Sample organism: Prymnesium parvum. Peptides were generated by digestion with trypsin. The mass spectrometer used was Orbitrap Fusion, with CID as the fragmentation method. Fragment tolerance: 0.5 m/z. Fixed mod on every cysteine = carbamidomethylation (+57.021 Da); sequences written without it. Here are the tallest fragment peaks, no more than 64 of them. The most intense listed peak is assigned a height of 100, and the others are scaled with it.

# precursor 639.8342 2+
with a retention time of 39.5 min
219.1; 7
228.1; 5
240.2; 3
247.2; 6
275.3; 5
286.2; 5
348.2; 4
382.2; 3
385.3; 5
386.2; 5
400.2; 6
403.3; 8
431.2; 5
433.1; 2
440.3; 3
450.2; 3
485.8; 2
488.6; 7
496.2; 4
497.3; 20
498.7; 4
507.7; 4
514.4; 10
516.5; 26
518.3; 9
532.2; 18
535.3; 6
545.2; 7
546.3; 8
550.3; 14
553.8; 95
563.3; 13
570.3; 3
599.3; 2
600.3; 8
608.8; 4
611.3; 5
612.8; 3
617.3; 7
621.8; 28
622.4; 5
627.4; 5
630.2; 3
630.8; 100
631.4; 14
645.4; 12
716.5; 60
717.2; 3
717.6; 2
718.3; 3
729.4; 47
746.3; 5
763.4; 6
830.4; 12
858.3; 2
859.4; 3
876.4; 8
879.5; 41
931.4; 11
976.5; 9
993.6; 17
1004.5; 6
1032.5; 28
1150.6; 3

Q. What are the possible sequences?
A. {"GDLNYAEIQKK": "very strong"}

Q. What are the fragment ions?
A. [(275.3, "y2"), (286.2, "b3"), (382.2, "b4-H2O"), (385.3, "y3-H2O"), (386.2, "y3-NH3"), (400.2, "b4"), (403.3, "y3"), (440.3, "y7++"), (497.3, "y8++"), (516.5, "y4"), (535.3, "a5"), (545.2, "b5-H2O"), (546.3, "b5-NH3"), (553.8, "y9++"), (563.3, "b5"), (611.3, "y10++"), (617.3, "b6-NH3"), (627.4, "y5-H2O"), (630.8, "precursor-H2O++"), (645.4, "y5"), (716.5, "y6"), (746.3, "b7-NH3"), (763.4, "b7"), (859.4, "b8-NH3"), (876.4, "b8"), (879.5, "y7"), (976.5, "a9 or y8-NH3"), (993.6, "y8"), (1004.5, "b9")]

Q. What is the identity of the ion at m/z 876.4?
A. The signal at m/z 876.4 corresponds to b8, namely the first 8 residues (GDLNYAEI), charge 1+.

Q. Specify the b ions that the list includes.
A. b3, b4, b5, b7, b8 and b9.

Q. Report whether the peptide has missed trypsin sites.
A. 1 skipped, after K10.

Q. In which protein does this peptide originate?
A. ADF-H domain-containing protein (AB1Y20_012498, A0AB34ILJ6), residues 137 to 147.